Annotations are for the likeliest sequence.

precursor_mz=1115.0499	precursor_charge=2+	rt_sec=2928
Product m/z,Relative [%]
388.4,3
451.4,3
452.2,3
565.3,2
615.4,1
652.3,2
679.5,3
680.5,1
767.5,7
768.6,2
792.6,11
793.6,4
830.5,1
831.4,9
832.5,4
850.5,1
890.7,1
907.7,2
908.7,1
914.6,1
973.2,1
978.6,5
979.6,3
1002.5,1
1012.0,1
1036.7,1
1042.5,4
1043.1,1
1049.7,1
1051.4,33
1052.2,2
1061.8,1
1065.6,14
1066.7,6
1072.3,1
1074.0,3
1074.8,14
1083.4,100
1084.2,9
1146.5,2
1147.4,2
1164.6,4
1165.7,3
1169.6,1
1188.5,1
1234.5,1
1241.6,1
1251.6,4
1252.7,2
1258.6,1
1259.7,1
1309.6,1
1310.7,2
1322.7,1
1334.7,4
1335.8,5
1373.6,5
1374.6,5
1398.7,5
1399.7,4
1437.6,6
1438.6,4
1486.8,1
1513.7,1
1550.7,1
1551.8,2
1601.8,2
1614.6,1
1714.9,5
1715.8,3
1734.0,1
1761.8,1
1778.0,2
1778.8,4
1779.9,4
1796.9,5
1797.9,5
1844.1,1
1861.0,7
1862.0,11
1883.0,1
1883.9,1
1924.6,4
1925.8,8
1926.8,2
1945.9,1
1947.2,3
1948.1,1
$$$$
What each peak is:
y1+ 451.4
y2+ 565.3
y3+ 679.5
y4+ 792.6
y5+ 907.7
y10+ 1398.7
y13+ 1778.0
b1+ 452.2
b4+ 831.4
b10+ 1437.6
b13+ 1778.8
y7+ or b6+ 1065.6
y3+ iso1 680.5
y4+ iso1 793.6
b4+ iso1 832.5
y5+ iso1 908.7
y10+ iso1 1399.7
b10+ iso1 1438.6
b13+ iso1 1779.9
Candidates, best first:
* [+304.2054]-M[+15.9949]YTDM[+15.9949]SVSADLNNK[+304.2054]: 99%
Elemental formula: C79[13C]14H153N23[15N]2O33S2
Theoretical neutral mass: 2228.0914 Da
Precursor error: -2.8 ppm
Explained intensity: 21%
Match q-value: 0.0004
Measured neutral mass: 2228.085 Da

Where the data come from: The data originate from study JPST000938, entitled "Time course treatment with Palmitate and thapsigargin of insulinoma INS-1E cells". Biological source: Rattus rattus. Recorded for this sample: material: INS-1E insulinoma cells; strain: INS-1E. enzyme=trypsin. The instrument was LTQ Orbitrap Velos, and the fragmentation method was CID. Fragment tolerance: 0.5 m/z.